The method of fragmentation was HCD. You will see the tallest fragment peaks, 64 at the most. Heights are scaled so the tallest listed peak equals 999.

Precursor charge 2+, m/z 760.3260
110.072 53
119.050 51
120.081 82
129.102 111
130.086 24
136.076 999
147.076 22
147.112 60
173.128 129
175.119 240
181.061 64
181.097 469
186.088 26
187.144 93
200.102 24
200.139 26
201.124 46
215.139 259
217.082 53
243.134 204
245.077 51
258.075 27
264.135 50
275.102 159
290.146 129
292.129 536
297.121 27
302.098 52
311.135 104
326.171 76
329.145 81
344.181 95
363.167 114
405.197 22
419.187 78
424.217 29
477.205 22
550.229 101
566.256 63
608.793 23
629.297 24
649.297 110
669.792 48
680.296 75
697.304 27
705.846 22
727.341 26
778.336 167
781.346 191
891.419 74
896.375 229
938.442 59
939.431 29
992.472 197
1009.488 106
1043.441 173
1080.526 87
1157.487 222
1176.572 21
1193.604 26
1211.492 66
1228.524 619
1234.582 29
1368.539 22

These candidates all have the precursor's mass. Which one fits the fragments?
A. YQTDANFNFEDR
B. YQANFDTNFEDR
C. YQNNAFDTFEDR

YQANFDTNFEDR (B). Looking at matched b and y ions, we get 7 for A, 13 for B and 6 for C.

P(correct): 99%
Ion assignments: 120.08 immonium F, 136.08 immonium Y, 175.12 y(1), 186.09 int. AN, 200.10 int. QA, 217.08 int. DT, 245.08 int. ED, 264.14 a(2), 275.10 b(2)-NH3, 290.15 y(2), 292.13 b(2), 363.17 b(3), 419.19 y(3), 477.21 b(4), 566.26 y(4), 669.79 y(11)-H2O^2+, 680.30 y(5), 781.35 y(6), 896.38 y(7), 1043.44 y(8), 1157.49 y(9), 1211.49 y(10)-NH3, 1228.52 y(10)